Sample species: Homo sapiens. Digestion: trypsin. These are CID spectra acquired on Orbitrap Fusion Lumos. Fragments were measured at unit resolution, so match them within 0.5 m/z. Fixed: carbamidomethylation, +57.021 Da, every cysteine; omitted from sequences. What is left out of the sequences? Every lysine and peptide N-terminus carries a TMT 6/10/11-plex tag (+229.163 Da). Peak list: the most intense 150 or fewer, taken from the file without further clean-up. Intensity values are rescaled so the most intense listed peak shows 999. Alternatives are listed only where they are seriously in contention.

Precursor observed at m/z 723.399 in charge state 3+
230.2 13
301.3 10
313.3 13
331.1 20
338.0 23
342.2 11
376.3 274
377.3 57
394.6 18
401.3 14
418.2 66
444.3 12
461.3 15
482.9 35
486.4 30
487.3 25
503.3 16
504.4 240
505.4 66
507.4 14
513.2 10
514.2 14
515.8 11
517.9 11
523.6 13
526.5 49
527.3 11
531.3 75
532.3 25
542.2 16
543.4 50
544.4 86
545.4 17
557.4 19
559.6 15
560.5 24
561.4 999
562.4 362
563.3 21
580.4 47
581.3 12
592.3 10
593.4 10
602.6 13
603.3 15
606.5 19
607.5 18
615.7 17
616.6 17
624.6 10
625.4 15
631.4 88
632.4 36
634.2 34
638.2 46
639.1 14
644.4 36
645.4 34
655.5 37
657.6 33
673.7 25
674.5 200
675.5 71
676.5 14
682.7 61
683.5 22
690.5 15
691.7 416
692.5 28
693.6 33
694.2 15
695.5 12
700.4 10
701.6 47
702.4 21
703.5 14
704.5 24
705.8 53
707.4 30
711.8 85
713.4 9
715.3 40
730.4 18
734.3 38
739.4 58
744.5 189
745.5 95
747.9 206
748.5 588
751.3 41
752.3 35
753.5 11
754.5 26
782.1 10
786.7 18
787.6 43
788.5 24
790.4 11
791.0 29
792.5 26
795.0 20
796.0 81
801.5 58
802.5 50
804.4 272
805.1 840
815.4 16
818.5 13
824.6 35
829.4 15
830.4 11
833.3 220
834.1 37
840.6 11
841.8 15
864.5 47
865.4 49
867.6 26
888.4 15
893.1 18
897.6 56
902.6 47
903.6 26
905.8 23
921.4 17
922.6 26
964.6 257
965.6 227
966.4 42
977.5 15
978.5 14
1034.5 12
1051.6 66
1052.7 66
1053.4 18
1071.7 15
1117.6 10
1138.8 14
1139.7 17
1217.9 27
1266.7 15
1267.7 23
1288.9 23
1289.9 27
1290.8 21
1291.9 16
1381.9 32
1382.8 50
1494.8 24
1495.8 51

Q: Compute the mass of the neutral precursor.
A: It is 2167.175 Da, since (m/z − 1.00728) × 3 gives that value.

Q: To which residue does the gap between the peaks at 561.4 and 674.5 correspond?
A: The difference is 113.1, which corresponds to leucine or isoleucine (L/I), residue mass 113.1.

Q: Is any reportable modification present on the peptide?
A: No, none to report.

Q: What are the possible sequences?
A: ACGLLGYSSQDLIGQK
Assignment confidence: 0.99

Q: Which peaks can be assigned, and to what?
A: y1 = 376.3 | y1 13C = 377.3 | y2-H2O = 486.4 | y2 = 504.4 | y2 13C = 505.4 | y3-H2O = 543.4 | y3-NH3 = 544.4 | y3-NH3 13C = 545.4 | y3 = 561.4 | y3 13C = 562.4 | b4 = 631.4 | b4 13C = 632.4 | y4 = 674.5 | y4 13C = 675.5 | b11 2+ = 691.7 | b5 = 744.5 | b5 13C = 745.5 | b12 2+ = 747.9 | y5 = 787.6 | y5 13C = 788.5 | b6 = 801.5 | b13 2+ = 804.4 | b14 2+ = 833.3 | y6 = 902.6 | y6 13C = 903.6 | b7 = 964.6 | b8 = 1051.6 | b12 = 1494.8

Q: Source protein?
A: PAS domain-containing serine/threonine-protein kinase (PASK, Q96RG2), residues 151 to 166.

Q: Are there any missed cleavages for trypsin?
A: Missed cleavages: none.